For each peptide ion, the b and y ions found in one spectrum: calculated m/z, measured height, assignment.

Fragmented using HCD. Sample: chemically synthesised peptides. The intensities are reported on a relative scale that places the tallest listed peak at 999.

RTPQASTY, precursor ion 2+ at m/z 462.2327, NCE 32
182.081 999 y1
242.137 220 b4²⁺
258.156 180 b2
277.656 80 b5²⁺
283.129 450 y2
483.267 709 b4
554.305 829 b5
641.337 529 b6
742.384 400 b7

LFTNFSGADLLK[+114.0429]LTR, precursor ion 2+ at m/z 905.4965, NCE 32
175.119 100 y1
261.160 370 b2
276.167 110 y2
362.207 80 b3
389.251 210 y3
476.250 60 b4
522.314 30 y8²⁺
594.341 10 y10²⁺
623.319 80 b5
631.389 220 y4
667.875 30 y11²⁺
724.896 20 y12²⁺
744.473 170 y5
775.420 20 y13²⁺
848.954 30 y14²⁺
857.557 260 y6
972.584 260 y7
1043.621 160 y8
1100.642 609 y9
1187.674 999 y10
1334.743 320 y11
1448.786 130 y12
1549.833 110 y13

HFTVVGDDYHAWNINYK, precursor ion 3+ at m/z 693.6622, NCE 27
147.113 158 y1
285.135 999 b2
310.176 237 y2
386.182 105 b3
424.219 184 y3
485.251 131 b4
523.264 289 y8²⁺
537.303 53 y4
584.319 105 b5
586.262 289 b10²⁺
604.796 447 y9²⁺
621.781 210 b11²⁺
651.346 158 y5
662.309 131 y10²⁺
714.820 53 b12²⁺
719.823 26 y11²⁺
748.334 158 y12²⁺
756.367 79 b7
771.842 210 b13²⁺
797.868 289 y13²⁺
828.384 105 b14²⁺
837.425 315 y6
847.402 158 y14²⁺
871.394 289 b8
885.405 131 b15²⁺
897.926 657 y15²⁺
908.462 421 y7
966.937 26 b16²⁺
971.460 289 y16²⁺
1034.458 184 b9
1045.521 105 y8
1495.660 53 y12